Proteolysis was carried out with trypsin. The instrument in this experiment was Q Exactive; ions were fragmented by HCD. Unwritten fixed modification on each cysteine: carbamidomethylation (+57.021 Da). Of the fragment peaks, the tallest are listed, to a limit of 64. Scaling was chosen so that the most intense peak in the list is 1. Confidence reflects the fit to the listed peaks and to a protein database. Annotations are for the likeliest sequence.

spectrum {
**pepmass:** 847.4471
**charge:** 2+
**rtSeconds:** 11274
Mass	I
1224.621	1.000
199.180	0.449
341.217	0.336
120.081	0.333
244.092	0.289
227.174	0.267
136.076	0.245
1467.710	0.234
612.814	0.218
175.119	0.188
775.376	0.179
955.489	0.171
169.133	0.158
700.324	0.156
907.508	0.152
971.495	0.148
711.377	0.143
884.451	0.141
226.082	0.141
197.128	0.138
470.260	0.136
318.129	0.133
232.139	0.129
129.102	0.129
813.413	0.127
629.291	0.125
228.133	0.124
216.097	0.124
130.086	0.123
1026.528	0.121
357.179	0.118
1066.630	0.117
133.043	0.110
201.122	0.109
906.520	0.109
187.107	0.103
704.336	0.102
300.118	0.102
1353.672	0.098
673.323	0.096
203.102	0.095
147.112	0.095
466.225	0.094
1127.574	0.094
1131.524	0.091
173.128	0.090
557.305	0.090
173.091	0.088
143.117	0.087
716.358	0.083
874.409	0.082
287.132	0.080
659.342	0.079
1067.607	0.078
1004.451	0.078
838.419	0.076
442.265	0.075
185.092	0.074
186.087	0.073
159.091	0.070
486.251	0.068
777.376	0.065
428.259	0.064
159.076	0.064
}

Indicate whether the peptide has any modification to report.
No modification to report.

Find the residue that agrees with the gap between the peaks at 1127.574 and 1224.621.
The observed gap, 97.047, agrees with the residue mass of proline (P), 97.053.

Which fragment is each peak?
147.112 -> y1 +K, 466.225 -> y4 +GFD, 629.291 -> y5 +Y, 700.324 -> y6 +A, 813.413 -> y7 +L, 884.451 -> y8 +A, 955.489 -> y9 +A, 1026.528 -> y10 +A, 1127.574 -> y11 +T, 1224.621 -> y12 +P, 612.814 -> y12^2, 1353.672 -> y13 +E, 1467.710 -> y14 +N, 227.174 -> b2 +IL, 341.217 -> b3 +N, 470.260 -> b4 +E, 129.102 -> y1-18, 130.086 -> y1-17, 199.180 -> a2, 442.265 -> a4, 173.091 -> internal TA, 216.097 -> internal NE-28, 226.082 -> internal NE-18, 228.133 -> internal LN, 244.092 -> internal NE, 357.179 -> internal LNE, 120.081 -> F immonium, 136.076 -> Y immonium

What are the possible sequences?
ILNEPTAAALAYGFDK (prob. 0.90)

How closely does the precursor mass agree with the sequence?
Expected m/z 847.4434; deviation +4.3 ppm.

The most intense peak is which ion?
m/z 1224.621 = y12; the last 12 residues (PTAAALAYGFDK), charge 1+.